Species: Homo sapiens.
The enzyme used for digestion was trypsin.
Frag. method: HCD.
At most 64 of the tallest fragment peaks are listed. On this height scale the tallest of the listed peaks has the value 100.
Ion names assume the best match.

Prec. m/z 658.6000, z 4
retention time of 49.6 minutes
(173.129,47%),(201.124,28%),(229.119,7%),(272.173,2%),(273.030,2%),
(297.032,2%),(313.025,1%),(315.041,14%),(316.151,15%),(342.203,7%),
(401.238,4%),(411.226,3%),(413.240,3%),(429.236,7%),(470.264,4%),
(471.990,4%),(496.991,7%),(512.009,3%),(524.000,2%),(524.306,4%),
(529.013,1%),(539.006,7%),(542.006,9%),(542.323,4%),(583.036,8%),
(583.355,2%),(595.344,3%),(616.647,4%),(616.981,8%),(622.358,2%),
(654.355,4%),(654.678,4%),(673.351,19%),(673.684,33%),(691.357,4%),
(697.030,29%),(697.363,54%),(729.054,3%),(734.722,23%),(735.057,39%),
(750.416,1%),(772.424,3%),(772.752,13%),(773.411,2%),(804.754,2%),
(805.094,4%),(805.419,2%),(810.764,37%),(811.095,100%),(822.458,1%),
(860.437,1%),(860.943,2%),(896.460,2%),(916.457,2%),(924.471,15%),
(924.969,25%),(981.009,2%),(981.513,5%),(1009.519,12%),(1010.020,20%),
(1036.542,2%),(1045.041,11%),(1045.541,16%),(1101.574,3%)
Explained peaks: a2 (173.129), b2 (201.124), DL internal (229.119), b3 (316.151), DLL internal (342.203), b4-18 (411.226), b4 (429.236), b5-18 (524.306), b5 (542.323), b6-18 (595.344), y17^3 (616.981), y5 (622.358), precursor-17^4 (654.355), y18^3 (654.678), y19^3 (673.684), y20^3 (697.363), y21^3 (735.057), y22^3 (772.752), y7-17 (805.419), y23^3 (811.095), y15^2 (860.943), y16^2 (896.460), y17-17^2 (916.457), y17^2 (924.969), y18^2 (981.513), y19^2 (1010.020), y20-18^2 (1036.542), y20^2 (1045.541)
Ranked matches:
1) TVDLLAGLGAERPETANTAQ[Deamidated]SPYKK, fair, 70%
2) TVDLLAGLGAERPETAN[Deamidated]TAQSPYKK, speculative, 15%
3) another sequence or form, speculative, 15%
Too few site-determining ions to place the modification firmly.
Source protein: Trafficking protein particle complex subunit 10 (TRAPPC10, P48553) | Precursor neutral mass: 2630.371 Da